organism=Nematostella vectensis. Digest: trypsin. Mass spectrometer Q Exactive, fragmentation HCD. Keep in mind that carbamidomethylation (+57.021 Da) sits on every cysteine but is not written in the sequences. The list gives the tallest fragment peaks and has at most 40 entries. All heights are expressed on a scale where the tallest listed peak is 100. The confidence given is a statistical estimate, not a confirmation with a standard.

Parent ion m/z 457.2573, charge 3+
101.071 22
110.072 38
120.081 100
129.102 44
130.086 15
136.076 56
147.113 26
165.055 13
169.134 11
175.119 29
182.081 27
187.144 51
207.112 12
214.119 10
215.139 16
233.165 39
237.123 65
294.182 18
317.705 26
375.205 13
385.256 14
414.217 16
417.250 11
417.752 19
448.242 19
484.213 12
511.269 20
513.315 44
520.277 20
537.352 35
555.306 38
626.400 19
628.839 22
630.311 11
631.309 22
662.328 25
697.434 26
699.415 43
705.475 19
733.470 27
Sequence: LFSTSHALPVAAR, probability 0.99
Elemental formula: C62H100N18O17
Calculated mass: 1368.7514 Da
Intensity explained: 34%
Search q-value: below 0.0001
Protein: Ubiquinone biosynthesis monooxygenase COQ6, mitochondrial (NEMVEDRAFT_v1g182839, A7RWT5)
Protein positions: 440-452
Organism: Nematostella vectensis
Measured neutral mass: 1368.750 Da
Fragment matches: immonium F = 120.081 | y5 = 513.315 | a2 = 233.165 | immonium H = 110.072 | y11 2+ = 555.306 | y1 = 175.119 | y7 = 697.434 | y12 2+ = 628.839 | y8 2+ = 417.752 | y6 = 626.400